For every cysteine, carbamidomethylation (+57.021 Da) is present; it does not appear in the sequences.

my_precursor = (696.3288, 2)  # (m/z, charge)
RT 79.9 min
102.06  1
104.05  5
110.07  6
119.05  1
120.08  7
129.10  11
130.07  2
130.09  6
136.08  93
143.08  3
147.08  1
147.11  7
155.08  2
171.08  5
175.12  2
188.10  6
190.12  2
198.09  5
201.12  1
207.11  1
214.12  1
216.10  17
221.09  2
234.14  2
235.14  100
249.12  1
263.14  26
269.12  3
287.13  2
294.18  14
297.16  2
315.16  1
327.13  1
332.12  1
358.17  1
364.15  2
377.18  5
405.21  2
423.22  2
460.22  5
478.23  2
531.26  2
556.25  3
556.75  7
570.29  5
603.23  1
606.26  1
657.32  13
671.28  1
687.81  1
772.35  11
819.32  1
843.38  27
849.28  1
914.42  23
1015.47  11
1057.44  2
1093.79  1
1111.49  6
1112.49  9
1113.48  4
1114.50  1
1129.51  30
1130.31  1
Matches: {"YVNTAADSFEFK": "confident"}
PTMs: none
Monoisotopic mass: 1390.6405 Da
Matched intensity: 90%
Backbone bonds with an ion: 10 of 11
Protein's organism: Homo sapiens
Measured neutral mass: 1390.643 Da
Residues whose order the peaks leave open: Y1-V2
Fragment matches:
immonium E	102.06
immonium F	120.08
y1-H2O	129.10
y1-NH3	130.09
immonium Y	136.08
int AA	143.08
y1	147.11
int NT-CO	188.10
int NT-H2O	198.09
int VN	214.12
int NT	216.10
a2	235.14
b2	263.14
int NTA-H2O	269.12
int NTA	287.13
y2	294.18
int VNT-H2O	297.16
int VNT	315.16
int NTAA	358.17
int SFE	364.15
b3	377.18
y3-H2O	405.21
y3	423.22
b4-H2O	460.22
b4	478.23
b5-H2O	531.26
y10-H2O++	556.25
y10-NH3++	556.75
y4	570.29
y5	657.32
prec-NH3++	687.81
y6	772.35
y7	843.38
y8	914.42
y9	1015.47
y10-H2O	1111.49
y10-NH3	1112.49
y10	1129.51

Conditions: Derived from Homo sapiens. Recorded for this sample: strain: K562; treatment: none (nuclear proteome); extract: nuclear extract, FASP digest; method: label-free, SAX fractionation; fraction: SAX pH 5. Spectra were acquired by HCD fragmentation.